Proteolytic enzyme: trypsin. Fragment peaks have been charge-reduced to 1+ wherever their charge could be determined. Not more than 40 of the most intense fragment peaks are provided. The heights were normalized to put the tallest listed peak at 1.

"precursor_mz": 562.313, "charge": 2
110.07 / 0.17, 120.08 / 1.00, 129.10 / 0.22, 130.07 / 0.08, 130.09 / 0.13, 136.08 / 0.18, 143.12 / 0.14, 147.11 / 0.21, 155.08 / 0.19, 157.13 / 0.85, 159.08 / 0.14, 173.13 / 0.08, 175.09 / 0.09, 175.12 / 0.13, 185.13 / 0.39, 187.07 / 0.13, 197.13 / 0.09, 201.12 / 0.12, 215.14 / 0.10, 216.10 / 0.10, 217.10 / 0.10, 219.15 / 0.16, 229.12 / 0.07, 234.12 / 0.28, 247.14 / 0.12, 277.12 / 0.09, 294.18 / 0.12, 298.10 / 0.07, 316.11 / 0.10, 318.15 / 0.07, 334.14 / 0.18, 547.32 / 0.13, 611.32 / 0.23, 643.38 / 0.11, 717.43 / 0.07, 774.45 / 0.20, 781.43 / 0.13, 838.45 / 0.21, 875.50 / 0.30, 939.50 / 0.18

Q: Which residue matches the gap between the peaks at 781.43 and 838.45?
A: The distance between the peaks is 57.02, which fits the residue mass of glycine (G), 57.02.

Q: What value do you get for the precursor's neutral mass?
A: 1122.611 Da, obtained as 2 × (m/z − 1.00728).

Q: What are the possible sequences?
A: ALTGGIGM(+15.99)LFK, 99%

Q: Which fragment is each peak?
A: 120.08 is immonium F, 157.13 is a2, 185.13 is b2, 875.50 is y9-CH4SO, 611.32 is y5, 129.10 is y1-H2O, 147.11 is y1, 838.45 is y8, 774.45 is y8-CH4SO, 939.50 is y9, 159.08 is internal TG, 547.32 is y5-CH4SO, 781.43 is y7, 130.09 is y1-NH3, 294.18 is y2, 215.14 is internal LT, 216.10 is internal TGG, 197.13 is internal LT-H2O, 717.43 is y7-CH4SO, 318.15 is internal IGM(+15.99)

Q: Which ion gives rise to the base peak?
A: The peak at m/z 120.08 is immonium F: the immonium ion of phenylalanine.